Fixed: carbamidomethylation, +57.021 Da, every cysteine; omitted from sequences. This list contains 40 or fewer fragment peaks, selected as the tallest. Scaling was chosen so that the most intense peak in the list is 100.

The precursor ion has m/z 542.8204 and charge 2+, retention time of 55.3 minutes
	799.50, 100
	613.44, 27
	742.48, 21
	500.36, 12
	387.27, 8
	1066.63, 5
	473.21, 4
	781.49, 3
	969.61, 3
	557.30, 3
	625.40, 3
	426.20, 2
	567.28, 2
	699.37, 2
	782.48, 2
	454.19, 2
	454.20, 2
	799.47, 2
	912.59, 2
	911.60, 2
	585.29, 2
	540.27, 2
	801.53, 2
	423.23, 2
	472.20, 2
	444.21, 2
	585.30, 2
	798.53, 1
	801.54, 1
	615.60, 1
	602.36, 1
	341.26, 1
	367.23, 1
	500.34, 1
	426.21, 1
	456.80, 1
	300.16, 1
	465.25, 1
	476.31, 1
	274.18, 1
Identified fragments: 387.27 y3 +LVR, 500.36 y4 +L, 613.44 y5 +L, 742.48 y6 +Q(+0.98), 799.50 y7 +G, 912.59 y8 +I, 456.80 y8²⁺, 969.61 y9 +G, 472.20 b5, 585.29 b6 +L, 782.48 y7-NH3, 454.19 b5-H2O, 567.28 b6-H2O, 444.21 a5, 300.16 int. IGQ(+0.98)
Ranked matches:
#1 N(+0.98)GIGQ(+0.98)LLLVR - 0.99
Formula: C48H85N13O15; Calculated monoisotopic mass: 1083.6288 Da; Precursor error: -2.4 ppm; Bonds covered: 7 of 9; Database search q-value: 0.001; From protein: RHS repeat-associated core domain-containing protein (D1632_15395, A0A3M7L9P9); Protein positions: 209-218; Protein's organism: Chryseobacterium nematophagum; Residues the ladder does not order: L8-R10

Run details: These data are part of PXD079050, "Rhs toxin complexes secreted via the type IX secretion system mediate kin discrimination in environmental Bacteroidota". The material is from Chryseobacterium nematophagum. Experimental condition: material: culture supernatant (secreted proteins); genotype: wild type; time: overnight culture; extract: TCA precipitation. Protein digestion was performed with trypsin. The instrument in this experiment was timsTOF HT.